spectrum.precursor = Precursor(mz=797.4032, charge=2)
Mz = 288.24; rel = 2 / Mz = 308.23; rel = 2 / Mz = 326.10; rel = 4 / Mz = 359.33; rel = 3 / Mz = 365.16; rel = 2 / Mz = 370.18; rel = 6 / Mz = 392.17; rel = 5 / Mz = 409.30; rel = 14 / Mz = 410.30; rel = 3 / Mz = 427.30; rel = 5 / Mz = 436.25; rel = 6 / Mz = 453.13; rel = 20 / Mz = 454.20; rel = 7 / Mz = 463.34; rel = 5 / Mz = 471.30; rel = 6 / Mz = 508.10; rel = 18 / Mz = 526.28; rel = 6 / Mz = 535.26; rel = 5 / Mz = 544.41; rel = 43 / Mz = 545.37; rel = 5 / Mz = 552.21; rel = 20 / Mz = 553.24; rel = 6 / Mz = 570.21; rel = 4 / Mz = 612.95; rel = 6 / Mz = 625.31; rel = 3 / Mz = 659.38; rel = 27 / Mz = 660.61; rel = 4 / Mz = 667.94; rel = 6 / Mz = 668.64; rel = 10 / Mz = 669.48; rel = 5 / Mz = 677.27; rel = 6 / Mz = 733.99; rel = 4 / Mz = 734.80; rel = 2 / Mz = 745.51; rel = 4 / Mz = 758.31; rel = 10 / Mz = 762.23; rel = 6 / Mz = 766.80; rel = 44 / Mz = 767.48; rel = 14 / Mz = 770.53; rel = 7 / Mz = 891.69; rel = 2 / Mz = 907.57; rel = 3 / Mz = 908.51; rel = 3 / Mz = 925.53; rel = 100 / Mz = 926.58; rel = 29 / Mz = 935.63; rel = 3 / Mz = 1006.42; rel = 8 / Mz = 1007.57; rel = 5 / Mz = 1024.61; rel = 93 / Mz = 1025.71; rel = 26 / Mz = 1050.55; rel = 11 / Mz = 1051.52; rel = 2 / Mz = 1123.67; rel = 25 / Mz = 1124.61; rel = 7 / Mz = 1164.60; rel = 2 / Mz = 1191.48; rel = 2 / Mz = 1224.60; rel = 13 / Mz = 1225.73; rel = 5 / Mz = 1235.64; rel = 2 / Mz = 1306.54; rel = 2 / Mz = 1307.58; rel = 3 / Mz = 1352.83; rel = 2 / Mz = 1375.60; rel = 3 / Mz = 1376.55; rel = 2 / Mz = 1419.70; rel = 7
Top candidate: [Delta:H(2)C(2)]-TNQTVVHEDNAAIR (85%)
Calculated monoisotopic mass: 1592.7907 Da; Error: +0.7 ppm; Intensity explained: 68%; Bonds covered: 12 of 13; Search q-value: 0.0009; Protein: Large ribosomal subunit protein uL30 (rpmD, P19947)
Peaks accounted for: 288.24 (y2), 359.33 (y3), 370.18 (b3), 453.13 (b4-H2O), 463.34 (y8(2+)), 471.30 (b4), 544.41 (y5), 545.37 (y5 isotope), 552.21 (b5-H2O), 570.21 (b5), 612.95 (y11(2+)), 659.38 (y6), 733.99 (y13(2+)), 770.53 (y7-H2O), 925.53 (y8), 926.58 (y8 isotope), 935.63 (b8), 1024.61 (y9), 1025.71 (y9 isotope), 1050.55 (b9), 1051.52 (b9 isotope), 1123.67 (y10), 1124.61 (y10 isotope), 1164.60 (b10), 1224.60 (y11), 1225.73 (y11 isotope), 1235.64 (b11), 1306.54 (b12), 1352.83 (y12), 1419.70 (b13)

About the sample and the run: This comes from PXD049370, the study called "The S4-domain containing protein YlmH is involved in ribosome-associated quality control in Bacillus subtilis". The sample is from Bacillus subtilis subsp. subtilis str. 168. The study looks for new ribosome rescue factors in Bacillus subtilis and identifies YlmH as a ribosome-associated quality control factor. Proteomics of anti-FLAG pull-downs (YlmH-FLAG, other tagged proteins and an untagged control) confirmed that YlmH co-purifies with 50S ribosomal subunit proteins. Conditions of this sample: strain: 168; material: cells; medium: LB; extract: anti-FLAG affinity pull-down, in-gel tryptic digest. The sample was digested using trypsin. The peptides were measured on Q Exactive Plus. Fragment masses are of low resolution, good to about 0.5 m/z.